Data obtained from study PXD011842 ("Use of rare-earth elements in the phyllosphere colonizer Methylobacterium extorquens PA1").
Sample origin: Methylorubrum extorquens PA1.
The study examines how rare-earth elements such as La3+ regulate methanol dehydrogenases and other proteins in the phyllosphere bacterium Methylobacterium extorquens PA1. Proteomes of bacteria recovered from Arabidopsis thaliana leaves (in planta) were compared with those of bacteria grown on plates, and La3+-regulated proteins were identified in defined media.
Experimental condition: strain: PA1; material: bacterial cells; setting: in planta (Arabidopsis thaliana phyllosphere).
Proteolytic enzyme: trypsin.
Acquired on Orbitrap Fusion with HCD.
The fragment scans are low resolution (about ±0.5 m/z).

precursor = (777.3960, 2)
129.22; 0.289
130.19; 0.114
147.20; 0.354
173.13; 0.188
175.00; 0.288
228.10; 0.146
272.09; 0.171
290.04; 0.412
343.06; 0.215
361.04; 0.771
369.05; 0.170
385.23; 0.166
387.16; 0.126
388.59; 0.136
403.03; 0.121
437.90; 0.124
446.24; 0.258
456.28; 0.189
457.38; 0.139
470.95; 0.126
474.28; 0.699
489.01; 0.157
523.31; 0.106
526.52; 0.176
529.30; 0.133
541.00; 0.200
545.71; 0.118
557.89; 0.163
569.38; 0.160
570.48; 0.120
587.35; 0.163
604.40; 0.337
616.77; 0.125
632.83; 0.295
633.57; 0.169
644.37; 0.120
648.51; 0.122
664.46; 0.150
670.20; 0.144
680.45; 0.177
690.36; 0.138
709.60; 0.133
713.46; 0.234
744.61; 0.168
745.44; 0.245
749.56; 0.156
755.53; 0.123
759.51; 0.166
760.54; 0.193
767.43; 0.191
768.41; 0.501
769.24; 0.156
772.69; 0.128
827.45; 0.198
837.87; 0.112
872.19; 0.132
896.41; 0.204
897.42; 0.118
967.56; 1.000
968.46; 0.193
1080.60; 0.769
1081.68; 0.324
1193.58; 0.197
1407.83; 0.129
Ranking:
  SSDAILAEYRETAK	firm, 99%
Molecular formula: C66H108N18O25
Calculated monoisotopic mass: 1552.7733 Da
Error: +2.7 ppm
Explained intensity: 60%
Backbone bonds with an ion: 9 of 13
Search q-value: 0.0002
Neutral mass: 1552.777 Da
Residues whose order the peaks leave open: R10-A13
Fragment ions:
129.22; 0.289 <y1-H2O>
130.19; 0.114 <?>
147.20; 0.354 <y1 or a2>
173.13; 0.188 <?>
175.00; 0.288 <b2>
228.10; 0.146 <?>
272.09; 0.171 <b3-H2O>
290.04; 0.412 <b3>
343.06; 0.215 <b4-H2O>
361.04; 0.771 <b4>
369.05; 0.170 <?>
385.23; 0.166 <?>
387.16; 0.126 <?>
388.59; 0.136 <?>
403.03; 0.121 <?>
437.90; 0.124 <?>
446.24; 0.258 <a5>
456.28; 0.189 <b5-H2O>
457.38; 0.139 <?>
470.95; 0.126 <?>
474.28; 0.699 <b5>
489.01; 0.157 <?>
523.31; 0.106 <?>
526.52; 0.176 <?>
529.30; 0.133 <?>
541.00; 0.200 <y9^2>
545.71; 0.118 <?>
557.89; 0.163 <?>
569.38; 0.160 <b6-H2O>
570.48; 0.120 <?>
587.35; 0.163 <b6>
604.40; 0.337 <y5>
616.77; 0.125 <?>
632.83; 0.295 <y11^2>
633.57; 0.169 <?>
644.37; 0.120 <?>
648.51; 0.122 <?>
664.46; 0.150 <?>
670.20; 0.144 <?>
680.45; 0.177 <?>
690.36; 0.138 <y12^2>
709.60; 0.133 <?>
713.46; 0.234 <?>
744.61; 0.168 <?>
745.44; 0.245 <?>
749.56; 0.156 <?>
755.53; 0.123 <?>
759.51; 0.166 <?>
760.54; 0.193 <?>
767.43; 0.191 <y6>
768.41; 0.501 <prec-H2O^2>
769.24; 0.156 <?>
772.69; 0.128 <?>
827.45; 0.198 <?>
837.87; 0.112 <?>
872.19; 0.132 <?>
896.41; 0.204 <y7>
897.42; 0.118 <y7 13C>
967.56; 1.000 <y8>
968.46; 0.193 <y8 13C>
1080.60; 0.769 <y9>
1081.68; 0.324 <y9 13C>
1193.58; 0.197 <y10>
1407.83; 0.129 <b13>